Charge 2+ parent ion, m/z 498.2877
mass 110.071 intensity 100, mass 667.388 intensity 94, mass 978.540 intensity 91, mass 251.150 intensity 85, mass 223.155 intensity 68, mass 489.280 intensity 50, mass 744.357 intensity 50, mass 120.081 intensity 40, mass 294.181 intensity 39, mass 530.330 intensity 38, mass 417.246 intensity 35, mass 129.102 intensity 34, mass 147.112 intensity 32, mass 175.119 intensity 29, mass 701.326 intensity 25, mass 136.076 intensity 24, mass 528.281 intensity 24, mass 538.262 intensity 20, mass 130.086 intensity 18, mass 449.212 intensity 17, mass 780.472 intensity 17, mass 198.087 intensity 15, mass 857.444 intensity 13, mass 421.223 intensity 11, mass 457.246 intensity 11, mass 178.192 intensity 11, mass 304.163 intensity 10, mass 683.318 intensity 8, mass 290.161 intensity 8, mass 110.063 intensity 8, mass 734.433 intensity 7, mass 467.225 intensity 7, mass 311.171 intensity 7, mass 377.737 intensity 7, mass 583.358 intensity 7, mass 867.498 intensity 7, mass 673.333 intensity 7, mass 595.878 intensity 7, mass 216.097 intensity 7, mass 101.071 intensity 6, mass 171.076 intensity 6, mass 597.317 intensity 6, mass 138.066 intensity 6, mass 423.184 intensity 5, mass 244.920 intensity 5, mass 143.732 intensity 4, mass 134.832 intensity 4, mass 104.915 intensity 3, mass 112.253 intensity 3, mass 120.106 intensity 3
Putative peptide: QSIHILER
Certainty: 80%
Alternatives: QSLHLIER, 20%
Fragment assignments (top candidate):
ion	m/z
a1	101.07
imm. H	110.07
y1	175.12
b2-H2O	198.09
b2	216.10
y2	304.16
b3-H2O	311.17
y3	417.25
b4-NH3	449.21
prec-H2O^2	489.28
y4	530.33
y5	667.39
y6	780.47
y7	867.50

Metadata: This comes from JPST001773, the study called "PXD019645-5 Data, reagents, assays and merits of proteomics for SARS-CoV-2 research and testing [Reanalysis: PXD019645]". The digestion used trypsin. Instrument = Orbitrap Fusion Lumos.